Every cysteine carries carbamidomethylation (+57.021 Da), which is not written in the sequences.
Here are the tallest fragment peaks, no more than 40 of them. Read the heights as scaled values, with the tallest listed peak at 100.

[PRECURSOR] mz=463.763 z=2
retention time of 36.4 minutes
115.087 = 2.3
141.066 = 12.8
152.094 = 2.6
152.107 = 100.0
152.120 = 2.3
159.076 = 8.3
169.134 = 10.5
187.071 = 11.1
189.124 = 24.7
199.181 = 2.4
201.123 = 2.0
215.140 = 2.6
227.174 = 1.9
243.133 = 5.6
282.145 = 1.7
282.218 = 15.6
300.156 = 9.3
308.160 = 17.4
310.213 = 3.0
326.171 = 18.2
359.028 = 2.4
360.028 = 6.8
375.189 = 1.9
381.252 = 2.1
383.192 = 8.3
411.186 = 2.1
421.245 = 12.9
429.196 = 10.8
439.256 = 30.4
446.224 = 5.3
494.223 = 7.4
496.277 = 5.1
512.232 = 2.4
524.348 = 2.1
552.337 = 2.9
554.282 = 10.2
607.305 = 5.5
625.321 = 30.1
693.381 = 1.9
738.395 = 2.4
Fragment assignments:
y2	189.124
b2	187.071
b3	300.156
b4	429.196
b5	625.321
b3-H2O	282.145
b4-H2O	411.186
b5-H2O	607.305
a2	159.076
internal-LEK(+68.03)-H2O	421.245
internal-LEK(+68.03)	439.256
internal-LEK(+68.03)I	552.337
internal-DLEK(+68.03)	554.282
Candidate: ADLEK(+68.03)ILG (0.99)
Intensity explained: 39%
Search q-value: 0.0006
Neutral mass: 925.511 Da
Residues whose order the peaks leave open: A1-D2, L7-G8

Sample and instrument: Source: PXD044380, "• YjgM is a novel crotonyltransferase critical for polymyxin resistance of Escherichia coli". Sample: Escherichia coli. Whole-cell protein digested with trypsin; crotonyl-lysine peptides enriched with anti-crotonyl resin; nanoLC on a 15 cm C18 column with a 40 min gradient; NSI Q Exactive Plus MS/MS. The peptides come from proteins digested with trypsin. Ions fragmented via HCD.